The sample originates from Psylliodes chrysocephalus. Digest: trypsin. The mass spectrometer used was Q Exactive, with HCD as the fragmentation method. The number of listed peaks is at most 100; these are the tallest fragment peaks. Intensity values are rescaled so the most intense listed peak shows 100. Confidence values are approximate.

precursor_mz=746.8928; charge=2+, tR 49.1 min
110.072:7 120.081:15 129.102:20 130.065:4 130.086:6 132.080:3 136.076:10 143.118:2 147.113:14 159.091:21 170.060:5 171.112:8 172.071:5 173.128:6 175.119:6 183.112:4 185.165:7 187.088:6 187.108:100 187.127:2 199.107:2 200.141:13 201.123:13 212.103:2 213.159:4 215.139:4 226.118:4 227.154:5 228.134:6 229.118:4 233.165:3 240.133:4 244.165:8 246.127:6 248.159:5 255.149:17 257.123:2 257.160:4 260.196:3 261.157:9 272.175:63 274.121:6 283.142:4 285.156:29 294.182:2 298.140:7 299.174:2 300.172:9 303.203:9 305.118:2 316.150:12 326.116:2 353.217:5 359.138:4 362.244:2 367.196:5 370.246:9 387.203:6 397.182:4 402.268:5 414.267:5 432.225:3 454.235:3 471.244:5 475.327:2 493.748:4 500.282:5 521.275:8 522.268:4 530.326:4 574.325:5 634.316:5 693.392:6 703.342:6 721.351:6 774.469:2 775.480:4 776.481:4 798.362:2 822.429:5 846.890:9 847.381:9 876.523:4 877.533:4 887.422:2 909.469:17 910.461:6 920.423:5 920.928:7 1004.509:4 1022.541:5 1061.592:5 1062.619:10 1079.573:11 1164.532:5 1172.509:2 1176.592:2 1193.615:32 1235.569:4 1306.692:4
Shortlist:
1. WINGLSEYQVGVK, almost certain, 99%
Mods: none
Formula: C69H105N17O20
Calculated monoisotopic mass: 1491.7722 Da
Precursor mass error: -0.8 ppm
Share of listed intensity explained: 35%
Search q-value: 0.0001
Protein: 4-alpha-glucanotransferase (PSYICH_LOCUS3778, A0A9P0G975)
Position in protein: 1432-1444
Protein's organism: Psylliodes chrysocephalus
Measured neutral mass: 1491.771 Da
What each peak is: {"y(1)-H2O+": 129.102, "y(1)-NH3+": 130.086, "immonium Y": 136.076, "y(1)+": 147.113, "immonium W": 159.091, "a(2)+": 272.175, "internal ING": 285.156, "b(2)+": 300.172, "y(3)+": 303.203, "b(3)-NH3+": 397.182, "y(4)+": 402.268, "b(4)+": 471.244, "y(5)+": 530.326, "y(6)+": 693.392, "y(7)+": 822.429, "y(8)+": 909.469, "y(9)+": 1022.541, "y(10)+": 1079.573, "y(11)-NH3+": 1176.592, "y(11)+": 1193.615, "y(12)+": 1306.692}